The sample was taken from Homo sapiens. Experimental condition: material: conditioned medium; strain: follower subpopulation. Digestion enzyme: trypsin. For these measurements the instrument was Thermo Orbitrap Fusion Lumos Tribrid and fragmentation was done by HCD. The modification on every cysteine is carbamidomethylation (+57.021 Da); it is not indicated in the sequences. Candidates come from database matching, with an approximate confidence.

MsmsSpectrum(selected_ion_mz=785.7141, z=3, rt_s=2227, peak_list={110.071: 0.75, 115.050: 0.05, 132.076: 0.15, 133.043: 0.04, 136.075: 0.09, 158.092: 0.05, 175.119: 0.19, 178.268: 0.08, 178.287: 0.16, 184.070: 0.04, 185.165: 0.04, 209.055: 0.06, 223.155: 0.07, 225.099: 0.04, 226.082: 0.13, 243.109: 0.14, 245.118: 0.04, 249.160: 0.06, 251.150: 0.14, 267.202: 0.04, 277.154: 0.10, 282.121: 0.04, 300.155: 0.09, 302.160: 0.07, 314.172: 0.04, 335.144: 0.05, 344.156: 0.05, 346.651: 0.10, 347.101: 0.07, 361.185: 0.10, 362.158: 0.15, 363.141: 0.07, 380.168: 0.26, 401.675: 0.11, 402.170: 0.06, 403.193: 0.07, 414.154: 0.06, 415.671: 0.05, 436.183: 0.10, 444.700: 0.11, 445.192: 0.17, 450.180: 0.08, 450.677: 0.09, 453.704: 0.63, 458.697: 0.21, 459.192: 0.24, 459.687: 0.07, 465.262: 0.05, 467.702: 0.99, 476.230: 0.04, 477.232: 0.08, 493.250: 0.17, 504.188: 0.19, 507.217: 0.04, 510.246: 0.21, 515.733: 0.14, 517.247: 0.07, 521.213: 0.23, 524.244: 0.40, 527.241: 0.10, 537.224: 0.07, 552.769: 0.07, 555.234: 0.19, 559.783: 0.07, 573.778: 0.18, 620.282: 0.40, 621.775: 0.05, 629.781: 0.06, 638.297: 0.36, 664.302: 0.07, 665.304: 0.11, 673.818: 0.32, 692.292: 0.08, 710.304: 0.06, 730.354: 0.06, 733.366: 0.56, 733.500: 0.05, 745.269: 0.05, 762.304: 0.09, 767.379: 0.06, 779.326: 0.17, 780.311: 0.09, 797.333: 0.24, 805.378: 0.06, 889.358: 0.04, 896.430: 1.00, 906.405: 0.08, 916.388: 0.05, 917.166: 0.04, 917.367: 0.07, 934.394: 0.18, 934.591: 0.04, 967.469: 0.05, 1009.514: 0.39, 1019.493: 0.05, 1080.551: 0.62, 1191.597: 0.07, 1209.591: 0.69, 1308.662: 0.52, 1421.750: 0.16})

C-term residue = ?
Residue: arginine (R).

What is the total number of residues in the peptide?
Its length is 20 residues.

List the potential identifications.
NQHLCGSHLVEALYLVCGER 0.99

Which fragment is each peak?
896.430 y7, 467.702 b8(2+), 110.071 imm. H, 1209.591 y10, 1080.551 y9, 733.366 y6, 1308.662 y11, 524.244 b9(2+), 620.282 y5, 1009.514 y8, 638.297 b11(2+), 673.818 b12(2+), 380.168 b3, 459.192 b8-NH3(2+), 797.333 b7, 521.213 y4, 458.697 b8-H2O(2+), 504.188 y4-NH3, 175.119 y1, 573.778 b10(2+), 934.394 b8, 779.326 b7-H2O, 493.250 b4, 1421.750 y12, 362.158 b3-H2O, 243.109 b2, 251.150 int HL, 515.733 b9-NH3(2+), 226.082 b2-NH3, 665.304 b12-NH3(2+), 346.651 b6-H2O(2+), 361.185 y3, 277.154 int LY, 300.155 int VEA, 136.075 imm. Y, 780.311 b7-NH3, 906.405 a8, 477.232 int EALY, 692.292 b6-H2O, 223.155 int HL-CO, 363.141 b3-NH3, 917.367 b8-NH3, 347.101 int CGE, 249.160 int LY-CO, 629.781 b11-NH3(2+), 730.354 b13(2+), 710.304 b6, 916.388 b8-H2O, 344.156 y3-NH3, 158.092 y1-NH3, 314.172 int EAL, 476.230 b4-NH3, 225.099 b2-H2O, 133.043 imm. C(cam), 282.121 int GSH

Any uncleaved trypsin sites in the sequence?
The peptide contains none.

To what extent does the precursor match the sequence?
theoretical_mz=785.7159; error=-2.3 ppm.